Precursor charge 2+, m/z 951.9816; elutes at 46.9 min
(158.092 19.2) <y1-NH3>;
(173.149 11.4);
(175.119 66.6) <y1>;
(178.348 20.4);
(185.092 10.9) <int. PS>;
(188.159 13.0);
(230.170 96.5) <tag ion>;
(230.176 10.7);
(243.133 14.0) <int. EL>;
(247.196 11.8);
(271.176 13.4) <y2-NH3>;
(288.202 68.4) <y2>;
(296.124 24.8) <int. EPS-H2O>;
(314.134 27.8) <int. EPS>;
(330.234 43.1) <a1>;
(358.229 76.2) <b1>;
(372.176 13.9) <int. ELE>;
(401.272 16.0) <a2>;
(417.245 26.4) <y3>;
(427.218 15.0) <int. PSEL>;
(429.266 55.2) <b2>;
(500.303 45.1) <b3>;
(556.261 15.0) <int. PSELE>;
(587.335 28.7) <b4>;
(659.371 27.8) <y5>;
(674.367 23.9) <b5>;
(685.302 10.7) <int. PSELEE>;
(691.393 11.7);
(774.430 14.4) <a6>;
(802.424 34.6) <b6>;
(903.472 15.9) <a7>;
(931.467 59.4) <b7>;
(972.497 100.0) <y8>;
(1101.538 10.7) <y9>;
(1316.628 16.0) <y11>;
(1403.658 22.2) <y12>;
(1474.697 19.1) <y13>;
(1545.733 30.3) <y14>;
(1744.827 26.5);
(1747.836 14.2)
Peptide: (+229.16)-QAASSQEPSELEELR (near certain, 99%)
Molecular formula: C76[13C]4H132N21[15N]O31; Calculated mass: 1901.9533 Da; Precursor error: -2.5 ppm; Matched intensity: 90%; Cleavages seen: 11 of 14; From protein: Nuclear mitotic apparatus protein 1 (Numa1, E9Q7G0); Protein positions: 266-280

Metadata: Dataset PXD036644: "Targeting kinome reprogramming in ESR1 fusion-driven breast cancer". Species listed for the study: Homo sapiens and Mus musculus. Conditions of this sample: material: patient-derived xenograft tumor; clinical group: ER-positive breast cancer; fraction: 04. Digested with trypsin. Peptides were fragmented with HCD and the spectra were recorded on LTQ Orbitrap.